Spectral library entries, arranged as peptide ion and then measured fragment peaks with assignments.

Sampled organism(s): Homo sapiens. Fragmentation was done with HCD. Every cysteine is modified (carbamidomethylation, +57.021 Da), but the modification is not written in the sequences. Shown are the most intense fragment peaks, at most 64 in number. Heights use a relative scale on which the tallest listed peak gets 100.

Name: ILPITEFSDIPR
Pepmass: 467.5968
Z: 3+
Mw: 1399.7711
mass: [102.055,103.054,104.107,110.071,111.044,115.086,120.080,129.102,130.049,131.070,133.085,155.070,158.091,173.080,175.097,175.118,177.112,183.149,184.073,199.095,199.180,201.123,203.066,203.102,207.112,211.143,215.139,217.106,227.174,231.095,233.164,245.164,255.144,261.132,272.171,294.181,312.191,318.227,323.169,324.227,326.170,345.011,345.153,350.135,360.310,361.025,362.025,363.023,385.254,389.179,407.263,423.223,433.082,433.205,441.232,500.281,536.310,554.318,587.313,734.380,863.421,946.450,964.470,1077.559]
abundance: [10,3,3,3,6,3,100,4,3,6,21,17,3,41,3,20,8,54,4,3,39,4,3,3,4,22,4,92,14,7,3,6,21,15,45,20,11,3,3,3,3,3,5,3,24,7,10,19,49,14,3,8,8,54,14,25,3,4,36,16,5,4,20,4]
ion: ["E immonium",null,null,null,null,null,"F immonium",null,null,null,null,null,"y1-NH3",null,null,"y1",null,"int LP-CO",null,null,"a2",null,"int SD","int TE-CO",null,"int LP","int IT",null,"b2","int TE",null,null,"y2-NH3",null,"y2","int PIT-H2O","int PIT",null,null,"b3","int DIP",null,null,"int FSD",null,null,null,null,"y3",null,null,null,null,null,"int PITE","y4",null,null,"y5","y6","y7",null,"y8","y9"]
Conf.: confident, 99%

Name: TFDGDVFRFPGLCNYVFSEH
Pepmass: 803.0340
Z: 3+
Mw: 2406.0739
mass: [101.071,110.072,120.081,130.065,133.043,136.076,138.055,156.077,159.092,176.107,177.103,187.144,204.088,215.140,221.129,244.166,249.099,249.124,263.103,267.109,275.082,285.120,288.083,346.141,364.151,372.152,519.221,536.198,618.288,690.319,771.348,781.351,813.379,837.387,886.914,895.397,936.451,936.952,938.434,942.398,948.501,994.465,1022.470,1055.425,1057.502,1071.477,1079.987,1085.503,1095.475,1104.543,1128.471,1215.503,1239.579,1264.586,1322.590,1352.665,1353.671,1378.631,1513.682,1612.766,1617.759,1640.749,1787.813,2003.902]
abundance: [7,18,24,3,2,6,3,47,4,5,5,7,3,3,100,3,3,14,4,6,3,6,3,2,5,18,22,3,9,6,3,3,2,7,5,5,4,6,3,2,2,3,10,3,3,6,18,3,5,3,3,5,4,2,5,3,3,4,3,2,2,4,3,3]
ion: [null,"H immonium","F immonium",null,"C(cam) immonium","Y immonium",null,"y1",null,null,null,null,null,null,"a2",null,null,"b2","int FD","y2-H2O","int CN","y2","int DGD","b3-H2O","b3","y3","y4","b5","y5",null,null,"y6","y13^2",null,"y14^2","y7","y15^2","y15^2 iso1","b8",null,null,null,"y17^2","y8",null,"y18-NH3^2","y18^2","b9",null,null,null,null,"b11",null,"y11","b12","b12 iso1",null,null,null,null,null,null,null]
Conf.: confident, 99%

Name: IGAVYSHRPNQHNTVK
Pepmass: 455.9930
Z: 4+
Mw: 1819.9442
mass: [110.072,129.066,129.103,130.087,136.076,143.118,147.113,171.113,183.113,228.135,235.145,242.151,246.182,252.110,294.168,347.230,381.201,410.888,439.898,461.274,484.236,486.234,488.241,494.254,496.746,510.743,514.750,527.281,527.752,536.757,544.265,547.299,564.284,567.765,569.962,577.286,586.291,595.790,596.280,598.334,609.284,615.828,617.301,618.290,645.318,645.814,650.337,650.833,653.825,658.819,659.343,667.824,681.331,720.356,722.851,723.354,731.868,732.366,740.876,781.898,790.411,883.420,937.489,1020.481]
abundance: [13,8,23,24,51,34,25,30,26,31,21,8,11,7,7,11,11,8,7,13,9,13,7,19,8,7,8,9,22,13,16,12,7,23,10,9,10,9,14,10,36,32,8,22,8,10,14,21,11,23,95,19,13,7,15,17,26,32,100,7,17,10,17,9]
ion: ["H immonium","int GA","y1-H2O","y1-NH3","Y immonium","a2","y1","b2",null,"int GAV",null,"b3","y2","int HN","int HR","y3","int SHR","y10^3","y11^3","y4",null,null,null,"y12^3",null,null,null,"y13^3",null,null,"int YSHR","y9^2",null,null,"y15^3",null,null,null,null,"y5",null,"y10^2",null,null,null,null,"y11-H2O^2","y11-NH3^2",null,null,"y11^2",null,null,null,null,null,"y12-H2O^2","y12-NH3^2","y12^2","y13-NH3^2","y13^2",null,"y8",null]
Conf.: confident, 99%

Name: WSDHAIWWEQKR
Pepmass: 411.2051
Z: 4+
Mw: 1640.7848
mass: [110.072,115.055,117.058,129.103,130.066,132.081,141.103,142.066,144.082,157.134,158.061,158.094,159.092,169.077,170.061,175.120,187.087,207.136,207.627,209.104,214.099,239.152,240.135,241.096,253.095,255.094,271.125,271.657,272.179,286.188,303.215,304.178,322.116,322.189,340.126,345.172,373.704,393.151,397.221,413.264,414.247,418.557,431.275,458.229,466.172,466.742,481.185,506.239,509.181,524.247,525.283,542.307,543.300,552.220,560.318,572.318,579.250,580.216,693.301,710.339,729.375,746.397,786.398,932.478]
abundance: [19,7,5,6,46,38,5,6,5,7,3,3,95,3,100,28,8,6,9,6,5,4,4,13,3,9,4,3,3,3,9,5,9,3,9,3,4,5,3,4,9,4,29,4,4,8,15,4,10,13,5,9,5,5,40,3,3,9,4,4,4,35,3,10]
ion: ["H immonium",null,null,null,null,null,null,null,null,null,null,"y1-NH3","W immonium",null,null,"y1",null,null,"y3-NH3^2","int HA",null,null,null,null,"int DH",null,null,"y4-H2O^2",null,"y2-NH3","y2",null,"int SDH-H2O","int HAI","int SDH",null,"y5^2",null,null,"y3-H2O","y3-NH3","y9^3","y3","y6-NH3^2",null,"y6^2",null,null,null,null,null,"y4-H2O",null,null,"y4",null,null,null,null,null,"y5-NH3","y5",null,"y6"]
Conf.: confident, 99%

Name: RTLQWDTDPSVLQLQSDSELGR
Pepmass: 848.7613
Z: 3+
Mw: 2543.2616
mass: [110.072,116.070,120.081,129.102,130.065,130.087,131.118,134.759,135.056,136.076,141.102,147.113,149.882,158.093,159.092,167.082,175.119,187.144,197.129,198.088,215.139,217.082,232.141,242.150,266.150,284.162,293.806,294.955,301.313,314.096,337.221,345.225,499.294,561.299,583.273,655.404,676.325,763.362,800.413,802.416,873.414,874.400,875.389,891.414,1004.494,1016.475,1115.521,1132.564,1182.555,1200.562,1246.647,1300.635,1515.643,1734.984]
abundance: [4,4,31,13,6,9,6,4,5,12,6,6,5,5,10,17,38,13,10,6,7,6,29,36,9,12,6,8,6,8,7,41,14,100,8,10,40,89,13,10,12,38,10,50,59,83,15,11,32,14,11,14,10,11]
ion: [null,null,null,null,null,null,null,null,null,null,null,null,null,"y1-NH3","W immonium",null,"y1","int TL-CO","int TL-H2O",null,"int TL","int DT","y2","int LQ","int PSV-H2O","int PSV",null,null,null,null,null,"y3","b4","y5",null,null,"y6","y7","b6",null,"y8-H2O","y8-NH3",null,"y8","y9","b8","y10-NH3","y10","b10-H2O","b10",null,null,null,null]
Conf.: confident, 99%